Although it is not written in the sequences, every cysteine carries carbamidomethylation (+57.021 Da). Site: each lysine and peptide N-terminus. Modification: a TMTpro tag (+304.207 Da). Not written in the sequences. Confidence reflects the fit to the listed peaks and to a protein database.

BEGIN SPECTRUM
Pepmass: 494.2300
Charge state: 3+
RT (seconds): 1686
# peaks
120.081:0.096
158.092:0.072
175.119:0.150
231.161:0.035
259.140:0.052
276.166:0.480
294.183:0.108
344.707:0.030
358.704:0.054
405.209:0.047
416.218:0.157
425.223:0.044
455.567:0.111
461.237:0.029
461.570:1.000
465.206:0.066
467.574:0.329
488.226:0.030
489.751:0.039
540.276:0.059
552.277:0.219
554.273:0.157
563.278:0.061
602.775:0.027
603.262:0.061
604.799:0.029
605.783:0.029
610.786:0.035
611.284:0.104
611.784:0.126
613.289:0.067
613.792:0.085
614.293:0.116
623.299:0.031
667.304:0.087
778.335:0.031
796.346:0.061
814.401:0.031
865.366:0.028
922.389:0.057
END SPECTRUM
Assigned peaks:
175.119,y1
276.166,y2
405.209,y3
552.277,y4
667.304,y5
796.346,y6
231.161,b1++
465.206,b5++
603.262,b7++
158.092,y1-NH3
259.140,y2-NH3
778.335,y6-H2O
865.366,y7-H3PO4
922.389,y8-H3PO4
294.183,b3-H3PO4++
358.704,b4-H3PO4++
416.218,b5-H3PO4++
489.751,b6-H3PO4++
554.273,b7-H3PO4++
604.799,b8-H3PO4++
461.570,precursor-H3PO4+++
488.226,precursor-H2O+++
120.081,imm(F)
Peptide matches:
  RGS(+79.97)EDFETR (99%)
Error: +0.1 ppm
Bonds covered: 7 of 8
Protein: BCLAF1 and THRAP3 family member 3 (BCLAF3, A2AJT9)
Observed mass: 1479.668 Da
Residues whose order the peaks leave open: G2-S3

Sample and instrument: The sample was obtained from Homo sapiens. SDS lysis, reduction/alkylation, methanol/chloroform precipitation, Lys-C/trypsin digestion, Fe-NTA phosphopeptide enrichment, TMTpro 18plex labelling, high-pH reversed-phase fractionation into 24 fractions, LC-MS/MS on Orbitrap Ascend. Recorded for this sample: run type: fraction series; extract: Fe-NTA phosphopeptide enrichment; fraction: 17. Proteins were digested with trypsin. Acquisition details: instrument Orbitrap Ascend, fragmentation HCD.